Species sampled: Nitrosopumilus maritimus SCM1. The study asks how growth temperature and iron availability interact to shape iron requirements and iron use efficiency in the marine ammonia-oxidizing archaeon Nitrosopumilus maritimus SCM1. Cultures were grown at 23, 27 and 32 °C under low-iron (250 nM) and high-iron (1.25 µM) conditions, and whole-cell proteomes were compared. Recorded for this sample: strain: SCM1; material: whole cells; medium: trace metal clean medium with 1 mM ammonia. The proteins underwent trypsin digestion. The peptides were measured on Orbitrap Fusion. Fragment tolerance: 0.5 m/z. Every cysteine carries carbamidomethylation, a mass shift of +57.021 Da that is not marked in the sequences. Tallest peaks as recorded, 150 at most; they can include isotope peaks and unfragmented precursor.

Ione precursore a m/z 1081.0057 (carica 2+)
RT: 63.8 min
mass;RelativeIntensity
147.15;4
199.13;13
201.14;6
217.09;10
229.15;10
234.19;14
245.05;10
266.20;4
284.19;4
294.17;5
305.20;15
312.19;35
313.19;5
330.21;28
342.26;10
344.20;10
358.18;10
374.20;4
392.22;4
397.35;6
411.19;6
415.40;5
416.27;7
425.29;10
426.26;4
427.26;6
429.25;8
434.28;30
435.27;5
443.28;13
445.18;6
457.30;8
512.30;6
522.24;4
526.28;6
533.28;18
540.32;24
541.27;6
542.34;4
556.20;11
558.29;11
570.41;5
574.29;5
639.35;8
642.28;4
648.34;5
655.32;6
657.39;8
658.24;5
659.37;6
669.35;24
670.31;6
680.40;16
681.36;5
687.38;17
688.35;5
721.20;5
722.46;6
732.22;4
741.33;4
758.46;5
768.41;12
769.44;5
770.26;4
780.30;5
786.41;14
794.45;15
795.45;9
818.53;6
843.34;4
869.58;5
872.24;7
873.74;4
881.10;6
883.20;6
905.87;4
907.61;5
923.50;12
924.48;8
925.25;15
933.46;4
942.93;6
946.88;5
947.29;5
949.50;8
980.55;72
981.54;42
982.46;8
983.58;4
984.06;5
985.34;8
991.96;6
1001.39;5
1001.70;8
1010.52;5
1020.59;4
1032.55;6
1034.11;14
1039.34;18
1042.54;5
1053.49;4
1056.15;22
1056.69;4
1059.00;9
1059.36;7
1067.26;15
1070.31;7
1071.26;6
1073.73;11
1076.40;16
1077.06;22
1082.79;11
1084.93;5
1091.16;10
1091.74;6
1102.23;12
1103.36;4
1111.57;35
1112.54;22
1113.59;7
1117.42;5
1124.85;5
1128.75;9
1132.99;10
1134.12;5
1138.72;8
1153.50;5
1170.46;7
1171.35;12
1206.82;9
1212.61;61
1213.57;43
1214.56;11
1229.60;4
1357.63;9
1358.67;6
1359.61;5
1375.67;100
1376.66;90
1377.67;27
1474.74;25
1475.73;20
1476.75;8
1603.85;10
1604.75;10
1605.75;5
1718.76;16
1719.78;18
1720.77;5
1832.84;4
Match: ESLLDEVYTMGENFVEASK, probability 99%
Modifications: none
Chemical formula: C94H145N21O35S
Theoretical neutral mass: 2159.9933 Da
Explained intensity: 56%
Backbone bonds with an ion: 17 of 18
From protein: 5-formaminoimidazole-4-carboxamide-1-(beta)-D-ribofuranosyl 5'-monophosphate synthetase (purP, A9A1D3)
Location: 245-263
Precursor neutral mass: 2159.997 Da
Stretches of unproven order: E1-S2
Assigned peaks:
y1: 147.15
b2-H2O: 199.13
b2: 217.09
y2: 234.19
y3: 305.20
b3-H2O: 312.19
b3: 330.21
a4: 415.40
y4-H2O: 416.27
b4-H2O: 425.29
y4: 434.28
y4 M+1: 435.27
b4: 443.28
y5: 533.28
b5-H2O: 540.32
b5: 558.29
a6: 659.37
b6-H2O: 669.35
y6: 680.40
y6 M+1: 681.36
b6: 687.38
a7: 758.46
b7-H2O: 768.41
b7: 786.41
y7: 794.45
y7 M+1: 795.45
y8: 923.50
y8 M+1: 924.48
b8: 949.50
y9: 980.55
y9 M+1: 981.54
b9-H2O: 1032.55
y10: 1111.57
y10 M+1: 1112.54
y11: 1212.61
y11 M+1: 1213.57
y12-H2O: 1357.63
y12: 1375.67
y12 M+1: 1376.66
y13: 1474.74
y13 M+1: 1475.73
y14: 1603.85
y14 M+1: 1604.75
y15: 1718.76
y15 M+1: 1719.78